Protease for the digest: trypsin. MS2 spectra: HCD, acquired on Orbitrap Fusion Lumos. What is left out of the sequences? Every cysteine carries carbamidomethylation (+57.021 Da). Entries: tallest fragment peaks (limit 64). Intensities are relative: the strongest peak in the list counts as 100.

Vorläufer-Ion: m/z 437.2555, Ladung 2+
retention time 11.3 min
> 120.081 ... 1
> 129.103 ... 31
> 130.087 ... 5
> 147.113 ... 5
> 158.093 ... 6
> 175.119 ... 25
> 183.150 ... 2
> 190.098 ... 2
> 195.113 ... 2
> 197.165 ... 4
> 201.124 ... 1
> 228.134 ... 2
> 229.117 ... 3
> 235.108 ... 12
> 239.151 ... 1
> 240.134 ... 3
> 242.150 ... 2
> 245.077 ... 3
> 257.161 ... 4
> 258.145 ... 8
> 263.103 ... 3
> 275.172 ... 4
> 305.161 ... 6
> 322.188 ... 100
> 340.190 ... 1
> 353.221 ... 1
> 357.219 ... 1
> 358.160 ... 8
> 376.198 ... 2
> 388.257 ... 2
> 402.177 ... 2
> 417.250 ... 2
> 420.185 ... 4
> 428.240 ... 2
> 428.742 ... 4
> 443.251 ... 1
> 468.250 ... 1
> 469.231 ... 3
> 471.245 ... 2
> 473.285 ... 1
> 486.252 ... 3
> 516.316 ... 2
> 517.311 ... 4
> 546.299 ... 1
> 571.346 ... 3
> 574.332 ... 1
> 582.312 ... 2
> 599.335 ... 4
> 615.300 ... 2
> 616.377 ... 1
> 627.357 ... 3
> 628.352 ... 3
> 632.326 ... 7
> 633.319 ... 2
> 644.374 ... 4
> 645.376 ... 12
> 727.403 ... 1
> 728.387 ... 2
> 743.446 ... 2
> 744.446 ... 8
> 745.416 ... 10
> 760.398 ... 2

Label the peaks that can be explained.
ion	m/z
y1 +K	147.113
y2 +Q	275.172
y3 +I	388.257
y5 +DE	632.326
y6 +L	745.416
b3 +KLD	357.219
b4 +E	486.252
b5 +I	599.335
b6 +Q	727.403
y1-H2O	129.103
y1-NH3	130.087
y2-H2O	257.161
y2-NH3	258.145
y5-NH3	615.300
y6-NH3	728.387
b3-NH3	340.190
b4-H2O	468.250
b4-NH3	469.231
b5-NH3	582.312
a5	571.346
parent-NH3++	428.742

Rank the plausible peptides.
KLDEIQK [almost certain]
Probable co-eluting peptide: KVQVIER (2+), giving y1 175.119, y3 417.250, y4 516.316, y5 644.374, y6 743.446